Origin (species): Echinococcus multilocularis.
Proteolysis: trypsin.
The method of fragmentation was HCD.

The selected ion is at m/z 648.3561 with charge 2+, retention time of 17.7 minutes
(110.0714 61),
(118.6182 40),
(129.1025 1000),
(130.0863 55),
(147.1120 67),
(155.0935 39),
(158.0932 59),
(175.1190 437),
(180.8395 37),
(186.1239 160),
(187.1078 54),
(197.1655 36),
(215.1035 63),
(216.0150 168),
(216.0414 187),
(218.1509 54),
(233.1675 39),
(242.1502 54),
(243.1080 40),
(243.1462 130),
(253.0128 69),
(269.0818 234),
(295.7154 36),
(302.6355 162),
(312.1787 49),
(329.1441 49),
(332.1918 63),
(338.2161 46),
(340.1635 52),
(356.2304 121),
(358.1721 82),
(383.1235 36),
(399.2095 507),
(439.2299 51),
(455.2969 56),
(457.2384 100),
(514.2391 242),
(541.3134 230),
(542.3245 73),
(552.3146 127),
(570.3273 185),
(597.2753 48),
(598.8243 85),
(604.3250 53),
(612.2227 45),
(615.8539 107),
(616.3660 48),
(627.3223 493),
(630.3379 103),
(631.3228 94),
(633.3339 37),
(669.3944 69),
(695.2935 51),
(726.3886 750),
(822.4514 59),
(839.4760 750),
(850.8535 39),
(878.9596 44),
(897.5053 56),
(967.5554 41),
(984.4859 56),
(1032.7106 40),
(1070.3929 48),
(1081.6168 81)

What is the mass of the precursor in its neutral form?
Computed: 1294.698 Da. Method: (m/z − 1.00728) × 2.

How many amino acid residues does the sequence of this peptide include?
12 residues.

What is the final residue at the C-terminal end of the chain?
Arginine, R.

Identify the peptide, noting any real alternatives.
{"VDGGKLVIDSHR": "99%"}

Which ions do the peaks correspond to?
110.0714 = imm(H), 158.0932 = y1-NH3, 175.1190 = y1, 186.1239 = int(GK), 187.1078 = a2, 215.1035 = b2, 243.1462 = int(GGK), 312.1787 = y2, 329.1441 = b4, 356.2304 = int(GGKL), 358.1721 = int(DGGK), 399.2095 = y3, 439.2299 = b5-H2O, 457.2384 = b5, 514.2391 = y4, 541.3134 = y10^2, 552.3146 = b6-H2O, 570.3273 = b6, 598.8243 = y11^2, 627.3223 = y5, 669.3944 = b7, 726.3886 = y6, 822.4514 = y7-NH3, 839.4760 = y7, 897.5053 = b9, 1081.6168 = y10

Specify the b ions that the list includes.
b2, b4, b5, b6, b7 and b9.

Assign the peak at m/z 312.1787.
Ion y2 is the peak at m/z 312.1787: the last 2 residues (HR), charge 1+.

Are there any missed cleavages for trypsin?
Cleavage was missed after K5, for a total of 1.